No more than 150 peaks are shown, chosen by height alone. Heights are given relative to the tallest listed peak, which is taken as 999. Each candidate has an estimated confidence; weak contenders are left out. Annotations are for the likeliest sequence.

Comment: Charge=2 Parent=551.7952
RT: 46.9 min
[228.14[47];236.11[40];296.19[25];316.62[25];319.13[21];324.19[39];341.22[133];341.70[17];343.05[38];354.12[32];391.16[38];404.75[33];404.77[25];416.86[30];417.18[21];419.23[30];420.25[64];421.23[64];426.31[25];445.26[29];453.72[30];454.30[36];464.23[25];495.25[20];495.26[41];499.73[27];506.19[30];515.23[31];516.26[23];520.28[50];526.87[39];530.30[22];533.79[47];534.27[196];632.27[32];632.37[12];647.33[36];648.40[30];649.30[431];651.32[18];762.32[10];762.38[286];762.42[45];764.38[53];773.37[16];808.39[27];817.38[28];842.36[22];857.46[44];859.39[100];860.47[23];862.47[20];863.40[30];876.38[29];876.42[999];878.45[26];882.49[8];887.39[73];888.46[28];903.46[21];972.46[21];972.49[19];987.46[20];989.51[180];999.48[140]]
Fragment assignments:
y4: 534.27
y5 +D: 649.30
y6 +L: 762.38
y7 +N: 876.42
y8 +I: 989.51
y8++: 495.26
b3 +IIN: 341.22
b4 +L: 454.30
y4-H2O: 516.26
y5-NH3: 632.27
y7-NH3: 859.39
y8-NH3: 972.49
b3-NH3: 324.19
First choice: IINLDDMLR
ID confidence: very strong
Modifications: none
Molecular formula: C47H83N13O15S
Theoretical neutral mass: 1101.5852 Da
Mass error: -8.5 ppm
Share of listed intensity explained: 60%
Backbone bonds with an ion: 5 of 8
Protein match: Two-component response regulator (CCNA_02783, A0A0H3CD37)
Residues: 55-63
Peptide ends: one end was not made by the enzyme
Residues whose order the peaks leave open: D6-R9

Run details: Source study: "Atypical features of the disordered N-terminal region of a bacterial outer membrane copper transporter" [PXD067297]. The specimen is from Caulobacter vibrioides NA1000. Sample details: strain: NA1000; medium: PYE. Proteins were cut into peptides with trypsin. Instrument for these spectra: timsTOF Pro.